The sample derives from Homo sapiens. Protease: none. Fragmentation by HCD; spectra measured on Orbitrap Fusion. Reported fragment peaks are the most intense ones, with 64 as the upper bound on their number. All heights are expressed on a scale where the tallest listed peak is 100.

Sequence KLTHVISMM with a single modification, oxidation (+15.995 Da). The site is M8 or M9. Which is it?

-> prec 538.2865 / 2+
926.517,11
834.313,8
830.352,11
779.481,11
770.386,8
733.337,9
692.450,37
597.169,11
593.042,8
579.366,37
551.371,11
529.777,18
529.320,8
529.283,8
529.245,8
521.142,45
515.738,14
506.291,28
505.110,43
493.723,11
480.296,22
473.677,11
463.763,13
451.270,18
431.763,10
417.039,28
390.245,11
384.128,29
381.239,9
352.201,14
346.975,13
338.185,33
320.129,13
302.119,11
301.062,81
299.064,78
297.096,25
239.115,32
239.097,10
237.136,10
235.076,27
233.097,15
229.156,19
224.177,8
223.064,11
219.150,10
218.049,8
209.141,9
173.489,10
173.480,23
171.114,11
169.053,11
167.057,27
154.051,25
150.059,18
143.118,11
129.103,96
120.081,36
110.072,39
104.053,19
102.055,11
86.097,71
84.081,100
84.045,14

The modification is located at M8, i.e. KLTHVISM[+15.9949]M. For y1 at 150.059, b8++ at 463.763 and b8 at 926.517, M8 gives a match and placement on M9 gives none.

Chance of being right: 99%
Identified fragments: imm K-NH3 (84.08) | imm L/I (86.10) | imm M (104.05) | imm H (110.07) | y1 (150.06) | b2-H2O (224.18) | y2-CH4SO (233.10) | y2 (297.10) | y3-CH4SO (320.13) | internal-THV (338.19) | internal-LTH (352.20) | b7-H2O++ (381.24) | y3 (384.13) | b7++ (390.25) | internal-LTHV (451.27) | b8++ (463.76) | b4 (480.30) | prec-CH4SO++ (506.29) | prec-H2O++ (529.28) | prec-NH3++ (529.78) | a5 (551.37) | b5 (579.37) | b6 (692.45) | y6 (733.34) | y7-CH4SO (770.39) | b7 (779.48) | b8 (926.52)